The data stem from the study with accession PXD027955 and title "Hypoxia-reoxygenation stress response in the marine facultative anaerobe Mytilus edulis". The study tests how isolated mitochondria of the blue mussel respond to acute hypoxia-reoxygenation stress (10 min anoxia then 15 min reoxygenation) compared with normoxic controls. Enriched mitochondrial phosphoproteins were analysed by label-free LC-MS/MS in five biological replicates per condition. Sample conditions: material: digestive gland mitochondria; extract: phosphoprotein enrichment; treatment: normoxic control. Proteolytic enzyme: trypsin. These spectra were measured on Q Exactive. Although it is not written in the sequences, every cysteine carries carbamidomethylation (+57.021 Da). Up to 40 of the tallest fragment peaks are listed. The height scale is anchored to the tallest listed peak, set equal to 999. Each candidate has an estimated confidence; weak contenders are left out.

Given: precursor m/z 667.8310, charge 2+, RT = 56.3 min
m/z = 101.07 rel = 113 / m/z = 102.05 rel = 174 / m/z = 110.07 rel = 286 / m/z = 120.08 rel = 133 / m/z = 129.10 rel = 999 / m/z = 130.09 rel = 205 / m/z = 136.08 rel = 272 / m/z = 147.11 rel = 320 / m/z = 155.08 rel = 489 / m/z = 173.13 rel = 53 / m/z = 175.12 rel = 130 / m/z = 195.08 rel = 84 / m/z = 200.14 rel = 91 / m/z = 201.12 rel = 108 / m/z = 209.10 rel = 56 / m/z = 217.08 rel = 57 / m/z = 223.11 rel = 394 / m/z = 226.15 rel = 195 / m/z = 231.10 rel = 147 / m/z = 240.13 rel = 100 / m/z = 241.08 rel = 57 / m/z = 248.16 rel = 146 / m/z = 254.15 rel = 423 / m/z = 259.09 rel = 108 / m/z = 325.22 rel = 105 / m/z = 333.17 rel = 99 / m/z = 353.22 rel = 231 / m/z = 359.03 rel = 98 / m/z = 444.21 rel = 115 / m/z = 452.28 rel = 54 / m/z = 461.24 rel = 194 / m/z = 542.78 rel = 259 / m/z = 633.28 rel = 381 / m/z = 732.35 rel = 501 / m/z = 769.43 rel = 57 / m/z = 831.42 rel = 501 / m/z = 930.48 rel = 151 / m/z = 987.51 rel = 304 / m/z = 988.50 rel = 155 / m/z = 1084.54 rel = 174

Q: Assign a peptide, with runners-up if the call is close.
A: SYPGVVVGDQGEK (confidence 0.99)

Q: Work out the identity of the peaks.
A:
- 101.07: immonium Q
- 102.05: immonium E
- 129.10: y1-H2O
- 130.09: y1-NH3
- 136.08: immonium Y
- 147.11: y1
- 155.08: internal PG
- 223.11: a2
- 254.15: internal PGV
- 333.17: y3
- 353.22: internal PGVV
- 444.21: y4-NH3
- 452.28: internal PGVVV
- 461.24: y4
- 542.78: y11++
- 633.28: y6
- 732.35: y7
- 831.42: y8
- 930.48: y9
- 987.51: y10